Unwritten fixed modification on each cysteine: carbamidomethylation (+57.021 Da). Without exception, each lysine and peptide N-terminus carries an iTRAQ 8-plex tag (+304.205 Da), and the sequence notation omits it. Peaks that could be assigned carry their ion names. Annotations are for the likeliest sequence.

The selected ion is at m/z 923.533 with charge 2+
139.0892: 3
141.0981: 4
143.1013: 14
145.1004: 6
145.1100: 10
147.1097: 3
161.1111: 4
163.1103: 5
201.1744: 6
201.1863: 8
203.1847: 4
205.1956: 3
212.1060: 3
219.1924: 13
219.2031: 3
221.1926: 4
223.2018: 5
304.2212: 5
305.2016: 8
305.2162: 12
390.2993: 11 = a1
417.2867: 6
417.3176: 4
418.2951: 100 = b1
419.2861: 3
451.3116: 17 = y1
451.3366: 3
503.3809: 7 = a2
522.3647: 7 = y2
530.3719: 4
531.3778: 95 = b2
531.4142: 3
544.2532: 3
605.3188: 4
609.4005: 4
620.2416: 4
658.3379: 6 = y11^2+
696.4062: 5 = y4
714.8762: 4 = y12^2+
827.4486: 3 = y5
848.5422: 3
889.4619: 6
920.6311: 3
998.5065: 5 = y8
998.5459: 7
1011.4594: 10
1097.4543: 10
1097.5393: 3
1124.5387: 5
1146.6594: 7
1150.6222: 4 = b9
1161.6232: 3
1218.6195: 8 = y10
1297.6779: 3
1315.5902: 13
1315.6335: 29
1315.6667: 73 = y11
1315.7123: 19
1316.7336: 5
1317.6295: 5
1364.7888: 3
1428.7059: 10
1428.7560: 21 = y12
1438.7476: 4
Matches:
- IIPGYGGGMSSAK 99%
Formula: C68[13C]14H136N20[15N]2O23S; Share of listed intensity explained: 54%; Neutral mass: 1845.051 Da

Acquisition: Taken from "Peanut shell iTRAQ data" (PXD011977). Organism of origin: Arachis hypogaea. Protease for the digest: trypsin. Acquisition instrument: TripleTOF 5600.